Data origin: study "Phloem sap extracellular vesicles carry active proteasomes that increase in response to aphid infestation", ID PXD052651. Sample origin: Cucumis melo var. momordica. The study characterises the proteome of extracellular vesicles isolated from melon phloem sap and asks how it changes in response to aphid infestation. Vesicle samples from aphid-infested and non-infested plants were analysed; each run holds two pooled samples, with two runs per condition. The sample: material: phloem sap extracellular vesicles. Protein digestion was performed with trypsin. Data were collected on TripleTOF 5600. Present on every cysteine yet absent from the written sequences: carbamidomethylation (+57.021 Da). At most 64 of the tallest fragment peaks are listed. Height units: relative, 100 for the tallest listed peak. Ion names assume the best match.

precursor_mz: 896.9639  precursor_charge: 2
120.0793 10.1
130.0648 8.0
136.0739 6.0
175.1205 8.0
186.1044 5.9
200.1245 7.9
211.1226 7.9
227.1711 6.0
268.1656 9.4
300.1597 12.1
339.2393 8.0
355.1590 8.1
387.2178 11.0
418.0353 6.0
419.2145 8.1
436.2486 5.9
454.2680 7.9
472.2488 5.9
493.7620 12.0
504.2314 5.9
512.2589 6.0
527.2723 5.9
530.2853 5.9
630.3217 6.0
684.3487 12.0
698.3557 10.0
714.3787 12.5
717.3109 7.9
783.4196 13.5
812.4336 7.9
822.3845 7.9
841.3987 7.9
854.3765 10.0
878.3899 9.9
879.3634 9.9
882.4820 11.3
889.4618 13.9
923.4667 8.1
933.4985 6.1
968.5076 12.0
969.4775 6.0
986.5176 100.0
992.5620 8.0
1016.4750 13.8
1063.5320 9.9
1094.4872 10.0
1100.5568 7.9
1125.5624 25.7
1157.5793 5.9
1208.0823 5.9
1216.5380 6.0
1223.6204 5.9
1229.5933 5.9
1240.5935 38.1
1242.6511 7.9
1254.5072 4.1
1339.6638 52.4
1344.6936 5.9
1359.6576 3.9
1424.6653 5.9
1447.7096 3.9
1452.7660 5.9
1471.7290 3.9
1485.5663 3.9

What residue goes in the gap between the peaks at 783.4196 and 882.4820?
Spacing 99.0624 -> valine (V), residue mass 99.0684.

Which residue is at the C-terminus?
R = arginine.

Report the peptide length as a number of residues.
It has 17 residues.

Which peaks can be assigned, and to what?
175.1205 [y1 +R]; 684.3487 [y5]; 783.4196 [y6 +V]; 882.4820 [y7 +V]; 1125.5624 [y10 +GDA]; 1240.5935 [y11 +D]; 1339.6638 [y12 +V]; 1452.7660 [y13 +I]; 454.2680 [b5]; 1471.7290 [b15]; 436.2486 [b5-H2O]; 822.3845 [b9-H2O]; 268.1656 [GPI internal]; 120.0793 [immonium F]

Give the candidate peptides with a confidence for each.
SVGPIVDGDAVVTFNFR
Posterior probability: 99%

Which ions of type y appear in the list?
y1, y5, y6, y7, y10, y11, y12 and y13.

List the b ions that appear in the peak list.
b5 and b15.